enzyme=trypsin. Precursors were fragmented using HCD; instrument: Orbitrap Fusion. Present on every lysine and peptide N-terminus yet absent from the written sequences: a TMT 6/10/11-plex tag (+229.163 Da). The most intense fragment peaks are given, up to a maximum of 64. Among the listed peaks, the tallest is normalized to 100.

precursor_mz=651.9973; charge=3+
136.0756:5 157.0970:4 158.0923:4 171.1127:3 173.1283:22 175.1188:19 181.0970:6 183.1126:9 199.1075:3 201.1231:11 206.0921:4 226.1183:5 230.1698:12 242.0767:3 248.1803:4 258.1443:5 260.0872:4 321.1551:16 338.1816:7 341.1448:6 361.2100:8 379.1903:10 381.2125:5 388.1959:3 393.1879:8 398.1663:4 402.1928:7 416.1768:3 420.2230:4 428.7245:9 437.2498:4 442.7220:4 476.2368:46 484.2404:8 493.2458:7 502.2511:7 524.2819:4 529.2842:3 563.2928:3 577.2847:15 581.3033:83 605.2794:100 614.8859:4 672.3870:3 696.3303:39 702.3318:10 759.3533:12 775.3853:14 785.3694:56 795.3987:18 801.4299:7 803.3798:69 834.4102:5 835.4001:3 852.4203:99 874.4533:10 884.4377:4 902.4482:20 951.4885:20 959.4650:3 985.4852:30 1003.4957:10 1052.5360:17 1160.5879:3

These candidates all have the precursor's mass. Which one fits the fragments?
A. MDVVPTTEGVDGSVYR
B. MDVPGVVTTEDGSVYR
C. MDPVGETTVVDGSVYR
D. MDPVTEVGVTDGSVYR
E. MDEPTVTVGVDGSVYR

Choice E (MDEPTVTVGVDGSVYR). Matched b and y ions by option: 10 for A, 8 for B, 10 for C, 10 for D and 17 for E.

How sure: 99%
Fragment assignments:
605.2794 b3
852.4203 y8
581.3033 y5
803.3798 b5
785.3694 b5-H2O
476.2368 b2
696.3303 y6
985.4852 b7-H2O
173.1283 int(TV-CO)
902.4482 b6
951.4885 y9
175.1188 y1
795.3987 y7
1052.5360 y10
321.1551 y2-NH3
577.2847 a3
775.3853 a5
230.1698 whole tag
201.1231 int(TV)
1003.4957 b7
702.3318 b4
874.4533 a6
183.1126 int(TV-H2O)
361.2100 b1
338.1816 y2
181.0970 int(PT-H2O)
258.1443 int(TVG)
136.0756 imm(Y)
834.4102 y8-H2O
524.2819 y4
158.0923 y1-NH3
260.0872 int(DGS)
437.2498 y3
884.4377 b6-H2O
420.2230 y3-NH3
157.0970 int(VG)
563.2928 y5-H2O
171.1127 int(PT-CO)
199.1075 int(PT)
242.0767 int(DGS-H2O)
835.4001 y8-NH3